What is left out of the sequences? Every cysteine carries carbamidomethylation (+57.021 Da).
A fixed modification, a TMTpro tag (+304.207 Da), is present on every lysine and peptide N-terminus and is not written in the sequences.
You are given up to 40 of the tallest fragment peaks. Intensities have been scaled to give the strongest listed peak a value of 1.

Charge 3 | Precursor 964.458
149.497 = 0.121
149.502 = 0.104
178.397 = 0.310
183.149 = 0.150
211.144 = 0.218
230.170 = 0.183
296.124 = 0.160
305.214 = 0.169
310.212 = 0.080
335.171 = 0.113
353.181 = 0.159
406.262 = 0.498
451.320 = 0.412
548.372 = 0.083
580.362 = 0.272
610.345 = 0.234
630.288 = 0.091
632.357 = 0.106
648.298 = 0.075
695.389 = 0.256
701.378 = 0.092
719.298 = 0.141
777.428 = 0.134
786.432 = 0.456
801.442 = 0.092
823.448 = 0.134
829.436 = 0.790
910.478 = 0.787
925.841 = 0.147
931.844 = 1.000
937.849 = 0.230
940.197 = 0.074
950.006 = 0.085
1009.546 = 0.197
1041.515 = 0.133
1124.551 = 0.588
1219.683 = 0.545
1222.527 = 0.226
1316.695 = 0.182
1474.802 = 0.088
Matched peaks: 451.320 y1, 580.362 y2, 695.389 y3, 823.448 y4, 910.478 y5, 1009.546 y6, 1219.683 y8, 610.345 y8++, 1474.802 y11, 786.432 y12++, 406.262 b1, 632.357 b3, 777.428 y12-H2O++, 701.378 b4-H3PO4, 829.436 b5-H3PO4, 1041.515 b7-H3PO4, 1222.527 b8-H3PO4, 183.149 internal-PL-CO, 211.144 internal-PL, 310.212 internal-PLV, 353.181 internal-PPGT, 305.214 cleaved tag
Interpretation: TPES[Phospho]QPDT[Phospho]PPGTPLVSQDEK, 98%
PTMs: phosphorylation on S4 and phosphorylation on T8; Elemental formula: C106[13C]14H195N25[15N]4O48P2; Calculated mass: 2890.3536 Da; Bonds covered: 11 of 19; Organism: Homo sapiens; Observed mass: 2890.352 Da; Order not fixed by the main ion series: P2-E3, S4-T8, P10-T12, P13-L14

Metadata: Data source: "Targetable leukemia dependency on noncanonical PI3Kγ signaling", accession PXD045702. The biological source of the sample is Homo sapiens. Sample conditions: extract: phosphopeptide enrichment (Fe-NTA). The proteins were cleaved with trypsin. Note that the data were acquired on Orbitrap Fusion Lumos with HCD fragmentation.